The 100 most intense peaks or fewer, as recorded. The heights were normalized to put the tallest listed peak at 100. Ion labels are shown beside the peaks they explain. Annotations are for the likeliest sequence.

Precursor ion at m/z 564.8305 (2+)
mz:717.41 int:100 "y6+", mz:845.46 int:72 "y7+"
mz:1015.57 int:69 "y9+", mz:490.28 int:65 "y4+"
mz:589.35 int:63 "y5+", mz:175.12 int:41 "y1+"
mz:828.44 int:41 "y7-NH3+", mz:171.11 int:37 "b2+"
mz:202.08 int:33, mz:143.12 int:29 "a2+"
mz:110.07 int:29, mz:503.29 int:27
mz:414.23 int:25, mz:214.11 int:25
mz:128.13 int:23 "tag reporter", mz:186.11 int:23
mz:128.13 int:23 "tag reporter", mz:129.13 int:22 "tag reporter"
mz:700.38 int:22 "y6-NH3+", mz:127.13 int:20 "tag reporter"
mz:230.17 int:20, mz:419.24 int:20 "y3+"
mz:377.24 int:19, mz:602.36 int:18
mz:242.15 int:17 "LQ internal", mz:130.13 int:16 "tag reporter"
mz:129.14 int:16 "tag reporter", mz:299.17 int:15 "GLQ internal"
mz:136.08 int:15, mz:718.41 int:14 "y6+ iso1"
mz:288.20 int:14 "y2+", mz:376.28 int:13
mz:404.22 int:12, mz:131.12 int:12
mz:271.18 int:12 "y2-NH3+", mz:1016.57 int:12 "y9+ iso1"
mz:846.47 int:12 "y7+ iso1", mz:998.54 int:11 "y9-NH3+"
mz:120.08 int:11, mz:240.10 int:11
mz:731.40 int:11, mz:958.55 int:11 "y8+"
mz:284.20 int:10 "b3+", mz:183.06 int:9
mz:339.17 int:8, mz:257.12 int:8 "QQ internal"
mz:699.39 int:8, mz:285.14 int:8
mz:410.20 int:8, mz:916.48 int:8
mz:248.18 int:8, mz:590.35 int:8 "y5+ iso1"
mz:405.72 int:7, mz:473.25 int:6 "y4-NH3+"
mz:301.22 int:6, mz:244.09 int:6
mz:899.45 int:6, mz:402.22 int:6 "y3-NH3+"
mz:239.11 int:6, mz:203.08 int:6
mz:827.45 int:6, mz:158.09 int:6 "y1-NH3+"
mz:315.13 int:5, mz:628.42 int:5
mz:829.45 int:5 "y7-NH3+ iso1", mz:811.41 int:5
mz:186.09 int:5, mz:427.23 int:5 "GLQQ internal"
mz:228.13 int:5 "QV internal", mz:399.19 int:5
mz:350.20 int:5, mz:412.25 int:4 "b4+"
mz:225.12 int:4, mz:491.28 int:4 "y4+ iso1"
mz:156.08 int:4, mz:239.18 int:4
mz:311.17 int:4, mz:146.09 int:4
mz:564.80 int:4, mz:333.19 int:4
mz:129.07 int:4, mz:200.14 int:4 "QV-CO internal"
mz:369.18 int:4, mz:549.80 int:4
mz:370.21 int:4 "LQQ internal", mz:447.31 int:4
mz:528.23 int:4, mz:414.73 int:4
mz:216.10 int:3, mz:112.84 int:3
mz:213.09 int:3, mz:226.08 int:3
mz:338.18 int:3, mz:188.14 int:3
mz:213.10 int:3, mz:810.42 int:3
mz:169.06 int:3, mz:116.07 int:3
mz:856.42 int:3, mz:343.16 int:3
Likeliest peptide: IGLQQVAMLR (near certain)
Cleavages seen: 9 of 9; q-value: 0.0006; Order not fixed by the main ion series: none

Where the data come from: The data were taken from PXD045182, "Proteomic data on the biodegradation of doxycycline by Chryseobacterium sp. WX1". The sample was taken from Chryseobacterium sp. P567. Cells lysed in 8 M urea/1% SDS with sonication, BCA quantified, reduced, alkylated, digested; peptides TMT-labelled, pooled, fractionated by high-pH C18 UPLC; fractions analysed on Orbitrap Exploris 480. Experimental condition: strain: WX1; material: cells; time: 24 h; medium: doxycycline degradation medium. Proteins were cut into peptides with trypsin. Spectra were acquired by HCD fragmentation; the instrument was Orbitrap Exploris 480.